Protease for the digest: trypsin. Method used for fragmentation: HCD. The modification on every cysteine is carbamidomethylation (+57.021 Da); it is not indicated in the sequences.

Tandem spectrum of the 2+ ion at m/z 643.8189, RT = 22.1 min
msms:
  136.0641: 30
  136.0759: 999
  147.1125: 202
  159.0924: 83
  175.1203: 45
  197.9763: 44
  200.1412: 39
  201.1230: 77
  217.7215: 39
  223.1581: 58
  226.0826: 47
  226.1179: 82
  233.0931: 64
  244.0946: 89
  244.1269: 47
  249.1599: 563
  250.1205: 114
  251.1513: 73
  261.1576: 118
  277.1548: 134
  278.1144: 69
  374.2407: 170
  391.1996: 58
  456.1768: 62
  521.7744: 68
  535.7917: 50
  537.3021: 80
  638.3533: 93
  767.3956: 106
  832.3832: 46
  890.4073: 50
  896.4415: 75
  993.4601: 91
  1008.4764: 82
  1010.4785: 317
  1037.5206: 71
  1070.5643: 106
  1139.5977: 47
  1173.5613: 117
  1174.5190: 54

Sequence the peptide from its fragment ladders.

Precursor at m/z 643.8189 and 2+, hence neutral mass 1285.623 Da.

For the y series, read from the C-terminus and start from water plus a proton (19.018):
y1 147.1125: +128.0947 = K
y2 261.1576: +114.0451 = N
y3 374.2407: +113.0831 = L/I
y4 537.3021: +163.0614 = Y
y5 638.3533: +101.0512 = T
y6 767.3956: +129.0423 = E
y7 896.4415: +129.0459 = E
y8 1010.4785: +114.0370 = N
y9 1173.5613: +163.0828 = Y
Spacing between the final y ion and MH+: 113.07 = L/I

b series | from N-terminus | start H+ (1.007):
b2 277.1548: +276.1475 = a mass that would fit L/I + Y
b3 391.1996: +114.0448 = N

We match the spectrum to LYNEETYLNK, calculated mass 1285.619 Da. The steps do not tell L from I, so the letters chosen there are not shown by the ladders.

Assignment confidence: 0.99
Explained peaks:
  136.0759 imm Y
  147.1125 y1
  226.0826 int(NE-H2O)
  244.0946 int(NE)
  244.1269 y2-NH3
  249.1599 a2
  250.1205 int(YN-CO)
  261.1576 y2
  277.1548 b2
  278.1144 int(YN)
  374.2407 y3
  391.1996 b3
  537.3021 y4
  638.3533 y5
  767.3956 y6
  896.4415 y7
  993.4601 y8-NH3
  1008.4764 b8-H2O
  1010.4785 y8
  1173.5613 y9